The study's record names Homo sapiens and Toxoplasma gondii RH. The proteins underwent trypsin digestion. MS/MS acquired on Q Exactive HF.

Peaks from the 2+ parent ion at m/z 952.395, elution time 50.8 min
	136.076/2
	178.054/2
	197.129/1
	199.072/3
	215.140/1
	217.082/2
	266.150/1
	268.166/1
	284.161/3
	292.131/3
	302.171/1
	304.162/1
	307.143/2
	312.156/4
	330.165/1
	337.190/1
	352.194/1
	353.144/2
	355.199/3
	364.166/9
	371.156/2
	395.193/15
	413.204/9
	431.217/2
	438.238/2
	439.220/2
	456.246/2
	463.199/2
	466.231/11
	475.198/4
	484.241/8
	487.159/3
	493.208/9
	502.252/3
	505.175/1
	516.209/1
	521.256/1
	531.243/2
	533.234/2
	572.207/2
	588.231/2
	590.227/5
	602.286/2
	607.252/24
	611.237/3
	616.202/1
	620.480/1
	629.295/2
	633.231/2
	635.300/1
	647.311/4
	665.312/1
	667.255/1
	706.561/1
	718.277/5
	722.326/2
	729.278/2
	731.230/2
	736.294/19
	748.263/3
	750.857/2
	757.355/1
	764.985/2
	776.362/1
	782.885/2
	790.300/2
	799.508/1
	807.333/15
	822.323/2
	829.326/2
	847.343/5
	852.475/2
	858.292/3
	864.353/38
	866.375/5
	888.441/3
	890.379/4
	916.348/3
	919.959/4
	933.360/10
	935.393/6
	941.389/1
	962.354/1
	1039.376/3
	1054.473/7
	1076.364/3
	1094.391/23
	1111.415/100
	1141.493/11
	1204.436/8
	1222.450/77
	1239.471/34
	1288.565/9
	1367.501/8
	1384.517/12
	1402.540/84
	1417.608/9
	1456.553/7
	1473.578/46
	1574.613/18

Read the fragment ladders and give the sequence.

A neutral mass of 1902.775 Da follows from the precursor at m/z 952.395 with charge 2+.

The y ladder begins at 19.018 (water plus a proton) and is read from the C-terminus:
y2 307.143: +288.125 = a gap that may be C(+57.02) + K (this step gives no order)
y3 364.166: +57.023 = G
y4 493.208: +129.042 = E
y5 607.252: +114.044 = N
y6 736.294: +129.042 = E
y7 807.333: +71.039 = A
y8 864.353: +57.020 = G
y10 1111.415: +247.062 = a gap that may be C(+57.02) + S (this step gives no order)
y11 1239.471: +128.056 = Q
y12 1402.540: +163.069 = Y
y13 1473.578: +71.038 = A
y14 1574.613: +101.035 = T
Gap between the last y ion and the whole peptide (MH+): 329.17 = a stretch that the mass alone does not identify

Start at 1.007 (a proton) and follow the b series from the N-terminus:
b2 217.082: +216.075 = a gap that may be D + T, or E + S (this step gives no order)
b3 330.165: +113.083 = L/I
b4 431.217: +101.052 = T
b5 502.252: +71.035 = A
b6 665.312: +163.060 = Y

Sequence with mass gaps: {216.075}LTAYQ{247.062}GAENEG{288.125}. L = Leu or Ile.

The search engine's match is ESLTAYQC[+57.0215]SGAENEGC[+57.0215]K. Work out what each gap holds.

216.075 = ES (calculated 216.075)
247.062 = C[+57.0215]S (calculated 247.063)
288.125 = C[+57.0215]K (calculated 288.126)
The whole peptide comes to 1902.772 Da, against 1902.775 measured.

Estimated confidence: high
Peak annotations: 136.08 (imm Y); 197.13 (int LT-H2O); 199.07 (b2-H2O); 215.14 (int LT); 217.08 (b2); 292.13 (int YQ); 302.17 (a3); 307.14 (y2); 312.16 (b3-H2O); 330.17 (b3); 364.17 (y3); 413.20 (b4-H2O); 431.22 (b4); 475.20 (y4-H2O); 484.24 (b5-H2O); 493.21 (y4); 502.25 (b5); 590.23 (y5-NH3); 607.25 (y5); 611.24 (y11-H2O^2+); 647.31 (b6-H2O); 665.31 (b6); 718.28 (y6-H2O); 736.29 (y6); 790.30 (y7-NH3); 807.33 (y7); 864.35 (y8); 935.39 (b8-H2O); 1094.39 (y10-NH3); 1111.42 (y10); 1222.45 (y11-NH3); 1239.47 (y11); 1384.52 (y12-H2O); 1402.54 (y12); 1456.55 (y13-NH3); 1473.58 (y13); 1574.61 (y14)